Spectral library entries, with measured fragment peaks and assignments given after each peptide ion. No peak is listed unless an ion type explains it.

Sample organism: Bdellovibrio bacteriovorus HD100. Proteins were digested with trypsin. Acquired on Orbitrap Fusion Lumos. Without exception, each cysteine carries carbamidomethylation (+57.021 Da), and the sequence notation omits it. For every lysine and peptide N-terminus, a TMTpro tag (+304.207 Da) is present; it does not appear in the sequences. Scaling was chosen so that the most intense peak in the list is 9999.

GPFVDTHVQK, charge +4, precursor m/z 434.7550
mz[362.235] = 9999 b1
mz[579.377] = 3408 y2
mz[606.355] = 2441 b3
mz[678.446] = 2309 y3
mz[578.362] = 1627 a3
mz[451.319] = 1431 y1
mz[354.139] = 1387 internal DTH
mz[408.256] = 1080 y4^2
mz[516.292] = 1025 y6^2
mz[110.071] = 1009 imm(H)
mz[453.208] = 903 internal VDTH
mz[305.214] = 807 cleaved tag
mz[458.780] = 797 y5^2
mz[562.353] = 729 y2-NH3
mz[237.135] = 586 internal HV
mz[565.828] = 543 y7^2
mz[334.240] = 491 a1
mz[239.113] = 426 internal TH
mz[336.130] = 420 internal DTH-H2O
mz[639.358] = 380 y8^2
mz[507.288] = 339 y6-H2O^2
mz[209.140] = 274 internal HV-CO
mz[338.182] = 230 internal THV
Confidence in the match: 99%

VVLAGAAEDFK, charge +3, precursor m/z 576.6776
mz[451.320] = 9999 y1
mz[616.434] = 7377 b3
mz[744.492] = 6469 b5
mz[503.351] = 6083 b2
mz[598.388] = 4314 y2
mz[713.416] = 3501 y3
mz[404.282] = 3264 b1
mz[815.528] = 1938 b6
mz[687.471] = 1770 b4
mz[120.081] = 1572 imm(F)
mz[842.458] = 1379 y4
mz[305.216] = 888 cleaved tag
mz[201.087] = 871 internal AE
mz[824.447] = 814 y4-H2O
mz[376.289] = 801 a1
Confidence in the match: 99%

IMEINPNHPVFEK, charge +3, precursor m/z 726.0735
mz[923.550] = 9999 y5
mz[905.506] = 8549 b5
mz[678.380] = 5947 b3
mz[110.071] = 4545 imm(H)
mz[791.464] = 4123 b4
mz[1116.602] = 4072 b7
mz[451.319] = 3415 y1
mz[418.298] = 3012 b1
mz[709.419] = 2761 y3-H2O
mz[580.362] = 2229 y2
mz[826.499] = 1898 y4
mz[627.334] = 1515 b8^2
mz[521.803] = 1454 y6-H2O^2
mz[549.338] = 1444 b2
mz[390.303] = 1048 a1
mz[462.278] = 1014 y5^2
mz[305.213] = 965 cleaved tag
mz[720.397] = 959 prec-NH3^3
mz[212.102] = 881 internal NP
mz[349.161] = 814 internal PNH
mz[877.513] = 802 a5
mz[530.808] = 720 y6^2
mz[636.356] = 663 y8^2
mz[650.385] = 556 a3
mz[1088.605] = 544 prec^2
mz[1271.707] = 522 y8
Confidence in the match: 99%

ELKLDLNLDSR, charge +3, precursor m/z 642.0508
mz[262.151] = 9999 y2
mz[717.387] = 3235 y6
mz[604.380] = 1891 b5^2
mz[434.257] = 1434 b1
mz[717.942] = 914 b7^2
mz[490.325] = 710 b3^2
mz[660.923] = 568 b6^2
mz[945.498] = 525 y8
mz[245.124] = 509 y2-NH3
mz[305.214] = 418 cleaved tag
mz[546.868] = 366 b4^2
mz[547.342] = 343 b2
mz[745.949] = 337 y10^2
Confidence in the match: 99%